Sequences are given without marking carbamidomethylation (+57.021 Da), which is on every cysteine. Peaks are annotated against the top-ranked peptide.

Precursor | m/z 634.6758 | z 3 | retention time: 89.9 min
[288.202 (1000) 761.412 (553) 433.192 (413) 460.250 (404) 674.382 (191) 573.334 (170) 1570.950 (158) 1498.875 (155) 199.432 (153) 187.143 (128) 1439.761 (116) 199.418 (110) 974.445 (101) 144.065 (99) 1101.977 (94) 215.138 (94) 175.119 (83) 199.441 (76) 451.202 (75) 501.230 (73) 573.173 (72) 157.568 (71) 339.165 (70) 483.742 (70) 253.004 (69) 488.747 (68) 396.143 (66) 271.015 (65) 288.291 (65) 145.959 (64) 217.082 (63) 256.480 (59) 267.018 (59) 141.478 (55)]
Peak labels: y1 at 175.119, y2 at 288.202, y4 at 460.250, y5 at 573.334, y6 at 674.382, y7 at 761.412, b2 at 217.082, int. TL-CO at 187.143, int. TL at 215.138
Possible identities: {"DTLQNLTLELSTLGDLR": "probable"}
Mods: none; Precursor error: -2.6 ppm; Share of listed intensity explained: 52%; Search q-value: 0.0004; Precursor neutral mass: 1901.006 Da; Order not fixed by the main ion series: D1-T2, L3-L10, G14-D15

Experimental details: In terms of species, the sample is from Schistosoma mansoni. Experimental condition: material: esophageal fragment of adult worm; time: adult, 45 days after mouse infection. Proteolysis: trypsin. Spectrometer: Q Exactive HF.